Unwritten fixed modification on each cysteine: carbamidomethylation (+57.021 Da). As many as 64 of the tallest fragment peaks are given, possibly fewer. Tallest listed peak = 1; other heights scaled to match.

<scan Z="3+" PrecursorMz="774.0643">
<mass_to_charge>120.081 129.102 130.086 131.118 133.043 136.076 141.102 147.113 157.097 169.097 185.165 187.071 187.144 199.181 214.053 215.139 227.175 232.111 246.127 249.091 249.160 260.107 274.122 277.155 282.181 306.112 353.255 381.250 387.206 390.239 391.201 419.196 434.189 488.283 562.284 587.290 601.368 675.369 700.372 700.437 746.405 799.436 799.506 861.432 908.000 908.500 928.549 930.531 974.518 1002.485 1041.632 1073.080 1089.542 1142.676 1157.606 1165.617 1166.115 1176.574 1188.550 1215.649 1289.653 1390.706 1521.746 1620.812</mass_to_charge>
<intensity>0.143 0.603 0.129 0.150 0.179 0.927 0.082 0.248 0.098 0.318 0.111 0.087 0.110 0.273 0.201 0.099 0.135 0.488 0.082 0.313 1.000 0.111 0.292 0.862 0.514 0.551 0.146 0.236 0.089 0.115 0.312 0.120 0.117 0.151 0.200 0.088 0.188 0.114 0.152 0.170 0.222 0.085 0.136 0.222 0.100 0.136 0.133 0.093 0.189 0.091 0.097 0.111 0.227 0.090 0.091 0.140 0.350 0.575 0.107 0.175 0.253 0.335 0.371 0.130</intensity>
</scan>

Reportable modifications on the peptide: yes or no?
Reportable modification: yes; oxidation on M2.

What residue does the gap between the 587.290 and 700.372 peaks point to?
The separation is 113.082, consistent with leucine or isoleucine (L/I) at residue mass 113.084.

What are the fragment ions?
147.113 y1 +K
434.189 y4 +DGD
562.284 y5 +K
675.369 y6 +L
746.405 y7 +A
861.432 y8 +D
974.518 y9 +I
1089.542 y10 +D
1176.574 y11 +S
1289.653 y12 +L
1390.706 y13 +T
1521.746 y14 +M
1620.812 y15 +V
249.091 b2 +TM[Oxidation]
306.112 b3 +G
419.196 b4 +L
587.290 b6 +PA
700.372 b7 +L
799.436 b8 +V
129.102 y1-H2O
130.086 y1-NH3
391.201 a4
282.181 int. LPA
381.250 int. PALV

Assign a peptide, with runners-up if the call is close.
{"TM[Oxidation]GLPALVMTLSDIDALKDGDK": "secure"}